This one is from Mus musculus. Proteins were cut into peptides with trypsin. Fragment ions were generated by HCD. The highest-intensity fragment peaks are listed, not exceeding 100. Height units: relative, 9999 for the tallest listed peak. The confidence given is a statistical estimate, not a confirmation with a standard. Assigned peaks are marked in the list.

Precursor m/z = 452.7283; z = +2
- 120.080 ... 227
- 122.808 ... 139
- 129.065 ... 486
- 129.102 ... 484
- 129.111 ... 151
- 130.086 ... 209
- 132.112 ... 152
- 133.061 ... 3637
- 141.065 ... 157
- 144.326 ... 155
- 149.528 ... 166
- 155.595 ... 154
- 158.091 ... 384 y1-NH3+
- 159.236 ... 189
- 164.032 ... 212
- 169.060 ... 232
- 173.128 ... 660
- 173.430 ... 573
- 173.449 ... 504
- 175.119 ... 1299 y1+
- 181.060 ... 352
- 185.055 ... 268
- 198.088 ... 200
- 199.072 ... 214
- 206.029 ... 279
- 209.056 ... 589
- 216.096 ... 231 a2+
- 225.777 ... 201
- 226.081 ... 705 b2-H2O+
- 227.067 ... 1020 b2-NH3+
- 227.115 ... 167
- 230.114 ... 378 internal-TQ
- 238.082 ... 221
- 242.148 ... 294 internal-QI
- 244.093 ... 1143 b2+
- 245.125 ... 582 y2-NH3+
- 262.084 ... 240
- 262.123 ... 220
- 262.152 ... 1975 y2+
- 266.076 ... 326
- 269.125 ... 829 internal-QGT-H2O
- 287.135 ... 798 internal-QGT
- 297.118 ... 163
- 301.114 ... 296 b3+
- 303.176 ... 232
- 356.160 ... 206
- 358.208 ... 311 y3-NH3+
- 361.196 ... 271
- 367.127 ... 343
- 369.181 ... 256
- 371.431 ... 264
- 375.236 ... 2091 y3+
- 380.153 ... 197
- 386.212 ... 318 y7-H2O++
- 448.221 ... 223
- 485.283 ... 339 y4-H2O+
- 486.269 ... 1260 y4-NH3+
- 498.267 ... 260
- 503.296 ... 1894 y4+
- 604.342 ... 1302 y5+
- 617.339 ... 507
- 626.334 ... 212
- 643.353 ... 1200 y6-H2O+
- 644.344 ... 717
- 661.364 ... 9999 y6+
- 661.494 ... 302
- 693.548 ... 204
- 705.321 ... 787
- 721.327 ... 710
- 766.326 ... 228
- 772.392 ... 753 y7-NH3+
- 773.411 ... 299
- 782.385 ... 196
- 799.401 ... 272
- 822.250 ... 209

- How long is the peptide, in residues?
  Residue count: 8.

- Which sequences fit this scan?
  DQGTQISR
Match probability: 0.99

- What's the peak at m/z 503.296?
  Assignment for m/z 503.296: y4+, i.e. the last 4 residues (QISR), charge 1+.

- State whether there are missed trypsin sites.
  None present.

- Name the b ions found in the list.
  b2 and b3.

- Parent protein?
  CDIP transferase, opposite strand (Cdiptos, A0A1D5RM53), residues 67 to 74.